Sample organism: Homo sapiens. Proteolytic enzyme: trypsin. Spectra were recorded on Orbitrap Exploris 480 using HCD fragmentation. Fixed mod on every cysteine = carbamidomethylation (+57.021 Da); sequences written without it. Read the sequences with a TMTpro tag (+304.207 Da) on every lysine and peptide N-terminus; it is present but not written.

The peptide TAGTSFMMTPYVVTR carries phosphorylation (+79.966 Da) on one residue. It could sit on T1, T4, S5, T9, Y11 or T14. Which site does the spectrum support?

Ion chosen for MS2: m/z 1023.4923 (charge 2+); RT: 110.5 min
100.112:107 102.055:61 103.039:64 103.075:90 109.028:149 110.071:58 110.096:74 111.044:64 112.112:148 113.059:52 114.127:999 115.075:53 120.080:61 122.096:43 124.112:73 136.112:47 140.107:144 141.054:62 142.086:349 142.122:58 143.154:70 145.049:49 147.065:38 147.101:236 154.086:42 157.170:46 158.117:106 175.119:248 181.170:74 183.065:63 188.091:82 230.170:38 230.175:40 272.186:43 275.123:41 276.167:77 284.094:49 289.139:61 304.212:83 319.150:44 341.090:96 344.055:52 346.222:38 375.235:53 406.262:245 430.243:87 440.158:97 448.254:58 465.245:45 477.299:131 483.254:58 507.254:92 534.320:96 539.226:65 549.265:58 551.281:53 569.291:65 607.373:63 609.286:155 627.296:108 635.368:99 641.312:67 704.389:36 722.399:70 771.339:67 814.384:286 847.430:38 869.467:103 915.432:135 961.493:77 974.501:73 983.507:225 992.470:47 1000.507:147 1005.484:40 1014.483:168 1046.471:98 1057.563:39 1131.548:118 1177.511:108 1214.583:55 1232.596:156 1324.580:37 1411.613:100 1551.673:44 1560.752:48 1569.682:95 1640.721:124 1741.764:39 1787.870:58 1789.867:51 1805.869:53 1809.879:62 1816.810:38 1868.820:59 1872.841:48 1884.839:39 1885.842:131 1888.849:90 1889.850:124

The ions y6 at 814.384 and b9 at 1232.596 fit Y11 and not T9. The ion evidence from y2 at 276.167 and y3 at 375.235 matches a modified Y11 and not a modification on T14. The site that agrees with y6 at 814.384, b7 at 1000.507 and b9 at 1232.596 is Y11 and not S5. Y11 is the modified position, so the peptide reads TAGTSFMMTPY[Phospho]VVTR.

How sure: 0.99
Ion assignments: 120.080: immonium F, 175.119: y1, 276.167: y2, 375.235: y3, 406.262: b1, 440.158: internal-PY[Phospho]V, 477.299: b2, 534.320: b3, 539.226: internal-PY[Phospho]VV, 607.373: a4, 635.368: b4, 704.389: b5-H2O, 722.399: b5, 814.384: y6, 869.467: b6, 915.432: y7, 974.501: p-H3PO4^2, 1000.507: b7, 1014.483: p-H2O^2, 1046.471: y8, 1131.548: b8, 1177.511: y9, 1214.583: b9-H2O, 1232.596: b9, 1324.580: y10, 1411.613: y11, 1551.673: y13-H2O, 1569.682: y13, 1640.721: y14